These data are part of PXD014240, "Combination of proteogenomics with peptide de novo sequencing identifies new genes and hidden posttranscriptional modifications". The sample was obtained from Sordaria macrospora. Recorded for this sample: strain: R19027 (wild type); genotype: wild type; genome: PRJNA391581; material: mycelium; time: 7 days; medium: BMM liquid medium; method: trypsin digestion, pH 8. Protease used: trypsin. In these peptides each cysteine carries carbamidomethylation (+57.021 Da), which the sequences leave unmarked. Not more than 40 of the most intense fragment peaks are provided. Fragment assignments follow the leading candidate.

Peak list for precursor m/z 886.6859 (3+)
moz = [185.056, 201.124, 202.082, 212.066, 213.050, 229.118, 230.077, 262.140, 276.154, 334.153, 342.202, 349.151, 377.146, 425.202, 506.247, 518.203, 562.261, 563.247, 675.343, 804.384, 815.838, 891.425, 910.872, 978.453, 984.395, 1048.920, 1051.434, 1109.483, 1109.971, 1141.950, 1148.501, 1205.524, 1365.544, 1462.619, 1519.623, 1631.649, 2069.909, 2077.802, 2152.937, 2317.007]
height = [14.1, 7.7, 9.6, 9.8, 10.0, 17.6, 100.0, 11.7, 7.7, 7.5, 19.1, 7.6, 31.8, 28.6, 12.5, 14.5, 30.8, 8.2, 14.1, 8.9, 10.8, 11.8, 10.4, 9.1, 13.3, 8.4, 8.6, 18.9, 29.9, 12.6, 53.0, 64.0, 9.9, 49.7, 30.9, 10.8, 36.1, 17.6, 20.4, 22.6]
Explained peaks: y2 (262.14); y3 (425.20); y4 (562.26); y5 (675.34); y6 (804.38); y7 (891.43); y8 (1051.43); y9 (1148.50); y10 (1205.52); y11 (1365.54); y12 (1462.62); y13 (1519.62); b2 (230.08); b3 (377.15); y14-NH3++ (815.84); y18-H2O (2077.80); b2-H2O (212.07); b2-NH3 (213.05); a2 (202.08); a3 (349.15); FW internal (334.15)
Proposed sequence: DNFWEM[Oxidation]GDQGPCGPCSEIHYDK, 0.99
Elemental formula: C112H156N30O40S3; Intensity explained: 64%; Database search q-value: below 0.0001; Precursor neutral mass: 2657.036 Da